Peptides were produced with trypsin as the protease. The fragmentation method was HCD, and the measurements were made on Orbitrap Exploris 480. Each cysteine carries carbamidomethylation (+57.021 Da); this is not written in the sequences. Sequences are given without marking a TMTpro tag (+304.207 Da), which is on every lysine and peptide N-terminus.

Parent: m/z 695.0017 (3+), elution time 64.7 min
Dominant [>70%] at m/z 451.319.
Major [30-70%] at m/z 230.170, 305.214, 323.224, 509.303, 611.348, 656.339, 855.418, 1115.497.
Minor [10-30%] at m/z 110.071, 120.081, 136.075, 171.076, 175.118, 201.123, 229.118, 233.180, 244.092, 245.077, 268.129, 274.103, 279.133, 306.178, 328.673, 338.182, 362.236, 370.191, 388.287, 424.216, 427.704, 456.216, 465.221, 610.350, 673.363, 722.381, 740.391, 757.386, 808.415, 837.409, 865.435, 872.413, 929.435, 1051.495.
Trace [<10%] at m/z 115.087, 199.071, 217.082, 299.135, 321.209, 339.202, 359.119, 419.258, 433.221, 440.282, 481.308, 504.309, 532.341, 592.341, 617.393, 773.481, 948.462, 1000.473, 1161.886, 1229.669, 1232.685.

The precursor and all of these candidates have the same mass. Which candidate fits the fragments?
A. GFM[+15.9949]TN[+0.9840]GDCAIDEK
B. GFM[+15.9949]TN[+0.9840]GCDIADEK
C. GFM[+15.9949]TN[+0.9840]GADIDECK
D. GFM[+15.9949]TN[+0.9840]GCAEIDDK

Candidate C.

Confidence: near certain, 99%
Peak assignments: 120.08 imm(F) | 199.07 int(TN[+0.9840]-H2O) | 201.12 int(DI-CO) | 217.08 int(TN[+0.9840]) | 229.12 int(DI) | 244.09 int(N[+0.9840]GA) | 245.08 int(DE) | 274.10 int(TN[+0.9840]G) | 305.21 tag ion | 306.18 y_2++ | 359.12 int(N[+0.9840]GAD) | 362.24 b_1 | 451.32 y_1 | 481.31 a_2 | 509.30 b_2 | 592.34 b_3-CH4SO | 611.35 y_2 | 656.34 b_3 | 722.38 y_3-H2O | 740.39 y_3 | 757.39 b_4 | 808.42 b_5-CH4SO | 837.41 y_4-H2O | 855.42 y_4 | 865.44 b_6-CH4SO | 872.41 b_5 | 929.44 b_6 | 1000.47 b_7 | 1051.50 b_8-CH4SO | 1115.50 b_8